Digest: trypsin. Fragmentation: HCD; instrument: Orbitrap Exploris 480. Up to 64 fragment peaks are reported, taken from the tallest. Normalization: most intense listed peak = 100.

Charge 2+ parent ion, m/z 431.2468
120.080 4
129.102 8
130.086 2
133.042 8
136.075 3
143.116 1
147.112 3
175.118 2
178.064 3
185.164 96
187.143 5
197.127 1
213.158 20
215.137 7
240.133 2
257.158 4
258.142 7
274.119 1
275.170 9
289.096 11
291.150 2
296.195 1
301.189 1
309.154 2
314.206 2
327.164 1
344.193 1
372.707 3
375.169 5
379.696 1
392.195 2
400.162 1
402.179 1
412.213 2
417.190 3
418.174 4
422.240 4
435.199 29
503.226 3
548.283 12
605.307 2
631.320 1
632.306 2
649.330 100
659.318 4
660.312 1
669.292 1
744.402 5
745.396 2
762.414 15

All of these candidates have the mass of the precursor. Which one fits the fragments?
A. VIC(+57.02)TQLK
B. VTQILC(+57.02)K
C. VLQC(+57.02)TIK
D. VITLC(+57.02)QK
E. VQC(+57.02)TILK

Answer: D
The number of matched b and y ions is 4 for A, 2 for B, 4 for C, 8 for D and 2 for E.

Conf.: 99%
Peaks accounted for: 129.102: y1-H2O; 130.086: y1-NH3; 133.042: imm(C(cam)); 147.112: y1; 185.164: a2; 187.143: internal-IT-CO; 197.127: internal-IT-H2O; 213.158: b2; 215.137: internal-IT; 257.158: y2-H2O; 258.142: y2-NH3; 274.119: internal-LC(+57.02); 275.170: y2; 289.096: internal-C(+57.02)Q; 296.195: b3-H2O; 314.206: b3; 372.707: y6-H2O²⁺; 375.169: internal-TLC(+57.02); 402.179: internal-LC(+57.02)Q; 417.190: y3-H2O; 418.174: y3-NH3; 422.240: precursor-H2O²⁺; 435.199: y3; 503.226: internal-TLC(+57.02)Q; 548.283: y4; 631.320: y5-H2O; 632.306: y5-NH3; 649.330: y5; 744.402: y6-H2O; 762.414: y6